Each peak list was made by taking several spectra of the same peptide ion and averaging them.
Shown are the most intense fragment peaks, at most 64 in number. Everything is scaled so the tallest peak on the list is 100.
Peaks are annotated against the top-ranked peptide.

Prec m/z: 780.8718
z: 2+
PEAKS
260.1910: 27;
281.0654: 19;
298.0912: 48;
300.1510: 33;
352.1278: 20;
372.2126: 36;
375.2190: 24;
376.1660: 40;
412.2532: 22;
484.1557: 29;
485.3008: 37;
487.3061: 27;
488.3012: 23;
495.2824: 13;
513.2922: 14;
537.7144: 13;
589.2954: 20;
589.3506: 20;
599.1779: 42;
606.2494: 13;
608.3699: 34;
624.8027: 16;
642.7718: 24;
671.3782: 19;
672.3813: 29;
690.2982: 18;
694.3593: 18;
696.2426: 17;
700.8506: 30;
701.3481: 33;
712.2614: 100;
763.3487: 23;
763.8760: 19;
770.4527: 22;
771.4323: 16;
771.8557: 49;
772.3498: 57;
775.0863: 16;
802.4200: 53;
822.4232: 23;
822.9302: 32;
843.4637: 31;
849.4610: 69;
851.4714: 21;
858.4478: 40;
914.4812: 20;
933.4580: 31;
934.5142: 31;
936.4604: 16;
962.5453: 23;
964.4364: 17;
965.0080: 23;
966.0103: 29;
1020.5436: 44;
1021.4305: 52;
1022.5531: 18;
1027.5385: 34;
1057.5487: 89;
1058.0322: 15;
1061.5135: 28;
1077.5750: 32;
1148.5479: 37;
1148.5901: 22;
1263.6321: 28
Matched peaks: 260.19 [y2]; 298.09 [b2]; 300.15 [int(ADL)]; 375.22 [y3]; 484.16 [b4]; 488.30 [y4]; 589.35 [y5]; 599.18 [b5]; 700.85 [y12++]; 701.35 [y12++ iso1]; 712.26 [b6]; 771.86 [prec-H2O++]; 772.35 [prec-NH3++]; 849.46 [y7]; 962.55 [y8]; 1077.58 [y9]; 1148.59 [y10]; 1263.63 [y11]
Call: C(+57.02)HDADLPYTIDLK
Confidence: 0.99
Formula: C68H105N17O23S
Theoretical neutral mass: 1559.7290 Da
Backbone bonds with an ion: 10 of 12

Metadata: organism=Zea mays. Fragmentation by CID.